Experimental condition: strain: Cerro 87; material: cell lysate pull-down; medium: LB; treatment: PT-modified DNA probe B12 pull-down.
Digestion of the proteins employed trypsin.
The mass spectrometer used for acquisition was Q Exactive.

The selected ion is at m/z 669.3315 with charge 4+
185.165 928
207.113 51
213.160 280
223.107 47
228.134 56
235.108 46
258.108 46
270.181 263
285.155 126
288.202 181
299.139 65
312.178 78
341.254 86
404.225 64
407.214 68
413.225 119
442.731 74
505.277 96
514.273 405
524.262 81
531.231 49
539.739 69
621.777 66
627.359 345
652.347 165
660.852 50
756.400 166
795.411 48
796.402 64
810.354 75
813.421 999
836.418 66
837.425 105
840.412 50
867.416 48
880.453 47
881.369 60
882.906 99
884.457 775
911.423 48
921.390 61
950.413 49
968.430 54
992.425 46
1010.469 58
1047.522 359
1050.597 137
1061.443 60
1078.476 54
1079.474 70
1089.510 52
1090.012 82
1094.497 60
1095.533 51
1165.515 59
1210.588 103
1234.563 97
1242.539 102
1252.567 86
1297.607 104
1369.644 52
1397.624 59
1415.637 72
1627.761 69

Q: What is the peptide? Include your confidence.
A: {"VIGVQAENVHGMAASYYAGEITTHR": "99%"}

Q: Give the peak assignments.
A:
m/z 312.178: y2
m/z 413.225: y3
m/z 207.113: y3^2
m/z 514.273: y4
m/z 627.359: y5
m/z 756.400: y6
m/z 813.421: y7
m/z 407.214: y7^2
m/z 884.457: y8
m/z 442.731: y8^2
m/z 1047.522: y9
m/z 524.262: y9^2
m/z 1210.588: y10
m/z 1297.607: y11
m/z 882.906: y16^2
m/z 1089.510: y20^2
m/z 213.160: b2
m/z 270.181: b3
m/z 795.411: y7-H2O
m/z 796.402: y7-NH3
m/z 185.165: a2
m/z 228.134: internal-VQ
m/z 235.108: internal-YA
m/z 258.108: internal-AGE
m/z 285.155: internal-GVQ
m/z 1090.012: y20^2 iso1

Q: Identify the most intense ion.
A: The peak at m/z 813.421 is the ion y7, which here means the last 7 residues (GEITTHR), charge 1+.

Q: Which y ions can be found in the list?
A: y2, y3, y4, y5, y6, y7, y8, y9, y10, y11, y16 and y20.

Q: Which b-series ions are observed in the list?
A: b2 and b3.

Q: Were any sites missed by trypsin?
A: No site was missed.